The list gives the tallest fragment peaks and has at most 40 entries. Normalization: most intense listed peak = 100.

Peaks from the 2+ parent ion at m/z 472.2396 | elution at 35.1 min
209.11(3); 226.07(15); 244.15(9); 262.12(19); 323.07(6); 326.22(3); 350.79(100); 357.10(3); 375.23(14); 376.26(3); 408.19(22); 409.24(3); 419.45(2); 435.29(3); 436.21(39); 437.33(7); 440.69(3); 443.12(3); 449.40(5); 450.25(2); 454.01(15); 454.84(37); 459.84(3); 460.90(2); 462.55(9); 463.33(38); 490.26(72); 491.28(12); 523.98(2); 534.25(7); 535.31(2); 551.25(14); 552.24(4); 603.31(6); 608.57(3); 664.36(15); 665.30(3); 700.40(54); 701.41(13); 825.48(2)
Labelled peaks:
y2 +DK: 262.12
y3 +I: 375.23
y4 +D: 490.26
y5 +I: 603.31
y6 +P: 700.40
y6++: 350.79
y7++ +N: 408.19
b2-H2O: 226.07
b3-H2O: 323.07
b4-H2O: 436.21
b5-H2O: 551.25
b6-H2O: 664.36
b2 or y2-H2O: 244.15
prec-H2O++: 463.33
y3 iso1: 376.26
y4 iso1: 491.28
y6 iso1: 701.41
Candidate sequences:
1. ENPIDIDK (0.99)
Mods: none; Mass error: -1.2 ppm; Explained intensity: 78%; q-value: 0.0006; Source protein: ATP-dependent helicase/nuclease subunit A (addA, Q18AN9); Organism: Clostridioides difficile; Neutral mass: 942.465 Da

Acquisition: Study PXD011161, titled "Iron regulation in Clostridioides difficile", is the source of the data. Sample: Clostridioides difficile 050-P50-2011. Cells lysed by sonication in urea/thiourea/CHAPS buffer, acetone precipitation, SDS-PAGE with lanes cut into 10 slices, in-gel trypsin digestion; nanoLC (self-packed C18, 80 min acetic acid/acetonitrile gradient) on an Orbitrap Elite. Sample conditions: material: cells (cytoplasmic proteome); genotype: wild type; treatment: high iron; dose: 15 µM iron; time: exponential growth phase; medium: Clostridium difficile minimal medium (CDMM). enzyme=trypsin. Instrument: LTQ Orbitrap Elite, CID. Fragment tolerance: 0.5 m/z.